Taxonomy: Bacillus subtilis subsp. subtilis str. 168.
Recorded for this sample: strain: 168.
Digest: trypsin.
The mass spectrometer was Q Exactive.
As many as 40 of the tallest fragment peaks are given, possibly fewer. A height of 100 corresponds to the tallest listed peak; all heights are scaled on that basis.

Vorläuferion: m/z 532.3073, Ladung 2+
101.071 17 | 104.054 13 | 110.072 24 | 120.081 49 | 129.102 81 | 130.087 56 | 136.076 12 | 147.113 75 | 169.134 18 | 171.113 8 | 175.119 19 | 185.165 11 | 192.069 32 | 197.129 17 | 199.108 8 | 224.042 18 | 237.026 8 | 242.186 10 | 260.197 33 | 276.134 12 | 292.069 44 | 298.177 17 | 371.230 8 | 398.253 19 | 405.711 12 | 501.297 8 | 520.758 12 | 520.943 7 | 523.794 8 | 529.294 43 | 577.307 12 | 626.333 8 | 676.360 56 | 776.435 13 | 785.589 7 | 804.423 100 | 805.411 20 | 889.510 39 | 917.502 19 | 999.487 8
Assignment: RLQMFQIK 99%
Mods: none | Formula: C48H82N14O11S | Bond coverage: 5 of 7 | Protein: Ribonuclease M5 (rnmV, P37547)
Identified fragments:
804.423: b6
129.102: y1-H2O
147.113: y1
676.360: b5
130.087: y1-NH3
120.081: immonium F
529.294: b4
889.510: a7
260.197: y2
917.502: b7
398.253: b3
101.071: immonium Q
104.054: immonium M
276.134: FQ internal
242.186: y2-H2O
501.297: a4
523.794: p-NH3++
371.230: y3-NH3